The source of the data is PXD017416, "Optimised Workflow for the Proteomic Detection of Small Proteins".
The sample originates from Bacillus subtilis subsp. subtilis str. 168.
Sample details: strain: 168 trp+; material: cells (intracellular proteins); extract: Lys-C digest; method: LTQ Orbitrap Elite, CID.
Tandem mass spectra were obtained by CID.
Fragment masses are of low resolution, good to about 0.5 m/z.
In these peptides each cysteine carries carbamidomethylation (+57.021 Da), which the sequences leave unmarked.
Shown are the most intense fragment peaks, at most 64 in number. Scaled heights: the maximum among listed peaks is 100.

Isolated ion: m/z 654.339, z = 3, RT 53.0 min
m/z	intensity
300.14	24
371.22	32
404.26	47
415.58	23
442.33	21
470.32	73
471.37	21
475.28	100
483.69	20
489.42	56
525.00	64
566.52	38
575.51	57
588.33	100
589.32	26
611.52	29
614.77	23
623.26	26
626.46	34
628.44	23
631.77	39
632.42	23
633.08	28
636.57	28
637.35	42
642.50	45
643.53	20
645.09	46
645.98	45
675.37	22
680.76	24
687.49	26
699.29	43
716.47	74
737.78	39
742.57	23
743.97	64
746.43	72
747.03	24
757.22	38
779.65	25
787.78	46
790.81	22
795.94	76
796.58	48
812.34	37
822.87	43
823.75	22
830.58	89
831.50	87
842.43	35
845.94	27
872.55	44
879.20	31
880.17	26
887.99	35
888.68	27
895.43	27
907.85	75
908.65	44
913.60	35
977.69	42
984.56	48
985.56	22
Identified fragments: b3 (300.14), b4 (371.22), y4 (404.26), a5 (442.33), b5 (470.32), b5 isotope (471.37), y5 (475.28), y9++ (489.42), y10++ (525.00), b11++ (566.52), y11++ (575.51), y6 (588.33), y6 isotope (589.32), y12++ (631.77), b13++ (687.49), b7 (699.29), y7 (716.47), b14++ (743.97), y14++ (746.43), b15++ (779.65), y15++ (795.94), y8 (830.58), b17++ (872.55), y17++ (887.99), b18++ (907.85), b9 (913.60), y9 (977.69), b10 (984.56), b10 isotope (985.56)
Match: ADLAVNDLTAFNQLADAAK (0.99)
Cleavages seen: 15 of 18
Specificity: one end was not made by the enzyme
Residues the ladder does not order: A1-D2, N6-D7, D16-A17